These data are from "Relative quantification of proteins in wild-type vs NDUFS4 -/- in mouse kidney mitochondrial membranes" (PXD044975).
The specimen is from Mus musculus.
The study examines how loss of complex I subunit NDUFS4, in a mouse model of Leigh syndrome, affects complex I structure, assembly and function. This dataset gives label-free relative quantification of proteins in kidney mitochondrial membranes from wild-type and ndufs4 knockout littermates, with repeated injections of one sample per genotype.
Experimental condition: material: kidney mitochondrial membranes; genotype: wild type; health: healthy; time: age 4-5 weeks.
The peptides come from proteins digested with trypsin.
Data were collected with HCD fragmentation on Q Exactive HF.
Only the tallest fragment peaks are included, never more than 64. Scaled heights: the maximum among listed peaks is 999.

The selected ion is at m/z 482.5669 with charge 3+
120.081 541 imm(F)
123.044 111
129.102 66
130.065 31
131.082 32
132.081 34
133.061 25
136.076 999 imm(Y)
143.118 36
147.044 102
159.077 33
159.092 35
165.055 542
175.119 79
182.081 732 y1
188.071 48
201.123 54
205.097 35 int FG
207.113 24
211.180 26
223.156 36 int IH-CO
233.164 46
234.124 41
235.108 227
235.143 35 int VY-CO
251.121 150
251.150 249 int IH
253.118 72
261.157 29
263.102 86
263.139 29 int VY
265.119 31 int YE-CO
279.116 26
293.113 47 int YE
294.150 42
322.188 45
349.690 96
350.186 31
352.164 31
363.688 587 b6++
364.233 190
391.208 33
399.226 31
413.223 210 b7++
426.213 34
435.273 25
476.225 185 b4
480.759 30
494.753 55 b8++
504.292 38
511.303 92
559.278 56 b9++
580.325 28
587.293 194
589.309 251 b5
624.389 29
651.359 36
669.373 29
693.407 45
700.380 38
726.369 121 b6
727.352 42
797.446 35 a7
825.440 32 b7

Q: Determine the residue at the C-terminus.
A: Residue: tyrosine (Y).

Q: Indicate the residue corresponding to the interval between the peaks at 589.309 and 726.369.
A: The distance between the peaks is 137.060, which fits the residue mass of histidine (H), 137.059.

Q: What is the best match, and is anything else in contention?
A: RFGDIHVYEFY
Assignment confidence: 99%

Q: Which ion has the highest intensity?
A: The annotation at m/z 136.076 is imm(Y), which stands for the immonium ion of tyrosine.

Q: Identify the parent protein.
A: Long-chain fatty acid transport protein 2 (Slc27a2, O35488), residues 352 to 362.